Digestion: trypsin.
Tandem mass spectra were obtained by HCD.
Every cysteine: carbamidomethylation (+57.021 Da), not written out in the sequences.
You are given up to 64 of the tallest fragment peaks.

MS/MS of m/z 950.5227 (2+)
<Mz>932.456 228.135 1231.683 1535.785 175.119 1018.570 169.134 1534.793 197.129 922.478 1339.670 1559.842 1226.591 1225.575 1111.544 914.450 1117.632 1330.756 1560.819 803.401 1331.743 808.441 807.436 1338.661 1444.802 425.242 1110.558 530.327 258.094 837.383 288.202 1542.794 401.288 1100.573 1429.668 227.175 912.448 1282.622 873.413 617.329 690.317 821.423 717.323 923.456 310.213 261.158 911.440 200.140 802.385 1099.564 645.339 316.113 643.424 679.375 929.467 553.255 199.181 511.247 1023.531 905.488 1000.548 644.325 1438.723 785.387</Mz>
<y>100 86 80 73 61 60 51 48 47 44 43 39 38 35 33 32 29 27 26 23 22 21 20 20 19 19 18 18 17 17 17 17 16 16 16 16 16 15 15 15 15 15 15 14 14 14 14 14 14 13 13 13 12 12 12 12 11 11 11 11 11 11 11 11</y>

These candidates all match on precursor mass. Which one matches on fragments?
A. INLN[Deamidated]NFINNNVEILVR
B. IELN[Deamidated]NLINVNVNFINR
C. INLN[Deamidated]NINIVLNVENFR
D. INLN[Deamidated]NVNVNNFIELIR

D (INLN[Deamidated]NVNVNNFIELIR). Ion matches (b and y): 5 for A, 1 for B, 5 for C and 13 for D.

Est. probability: 95%
Ions assigned:
| m/z | ion |
|---|---|
| 175.119 | y1 |
| 288.202 | y2 |
| 401.288 | y3 |
| 530.327 | y4 |
| 643.424 | y5 |
| 1018.570 | y8 |
| 1117.632 | y9 |
| 1231.683 | y10 |
| 1330.756 | y11 |
| 1444.802 | y12 |
| 1559.842 | y13 |
| 228.135 | b2 |
| 1110.558 | b10 |
| 1000.548 | y8-H2O |
| 1542.794 | y13-NH3 |
| 553.255 | b5-NH3 |
| 200.140 | a2 |